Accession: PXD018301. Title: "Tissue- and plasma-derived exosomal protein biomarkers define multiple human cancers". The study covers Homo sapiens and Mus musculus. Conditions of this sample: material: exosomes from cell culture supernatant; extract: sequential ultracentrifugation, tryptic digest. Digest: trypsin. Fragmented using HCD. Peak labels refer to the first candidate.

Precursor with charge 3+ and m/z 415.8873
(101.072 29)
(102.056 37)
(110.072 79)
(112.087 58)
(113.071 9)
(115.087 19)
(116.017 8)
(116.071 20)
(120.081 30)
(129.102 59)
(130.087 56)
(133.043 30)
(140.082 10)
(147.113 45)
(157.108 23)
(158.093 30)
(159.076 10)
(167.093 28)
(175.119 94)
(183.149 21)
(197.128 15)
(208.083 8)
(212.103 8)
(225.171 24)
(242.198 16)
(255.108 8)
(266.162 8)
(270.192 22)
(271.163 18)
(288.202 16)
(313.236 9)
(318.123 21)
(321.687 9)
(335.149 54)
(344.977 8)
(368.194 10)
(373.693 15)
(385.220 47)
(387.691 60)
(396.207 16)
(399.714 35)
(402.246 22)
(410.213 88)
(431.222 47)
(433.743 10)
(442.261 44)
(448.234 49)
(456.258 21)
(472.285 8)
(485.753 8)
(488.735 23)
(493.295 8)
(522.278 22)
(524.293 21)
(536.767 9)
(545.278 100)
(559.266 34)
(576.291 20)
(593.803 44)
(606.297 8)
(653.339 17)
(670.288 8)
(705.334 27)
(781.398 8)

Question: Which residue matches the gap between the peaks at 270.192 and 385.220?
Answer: The two peaks differ by 115.028; this matches aspartate (D), residue mass 115.027.

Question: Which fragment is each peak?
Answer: 175.119 = y1+; 335.149 = y2+; 448.234 = y3+; 576.291 = y4+; 705.334 = y5+; 431.222 = y6++; 488.735 = y7++; 545.278 = y8++; 270.192 = b2+; 385.220 = b3+; 271.163 = b4++; 399.714 = b6++; 456.258 = b7++; 157.108 = y1-H2O+; 158.093 = y1-NH3+; 318.123 = y2-NH3+; 559.266 = y4-NH3+; 536.767 = y8-NH3++; 368.194 = b3-NH3+; 524.293 = b4-NH3+; 653.339 = b5-NH3+; 781.398 = b6-NH3+; 242.198 = a2+; 410.213 = p-NH3+++; 101.072 = immonium Q; 102.056 = immonium E; 112.087 = immonium R-NH3; 133.043 = immonium C(cam)

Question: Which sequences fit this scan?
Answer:
  RLDREQLC(+57.02)R	high

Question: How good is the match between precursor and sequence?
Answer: m/z calculated: 415.8875. Resulting error: -0.6 ppm.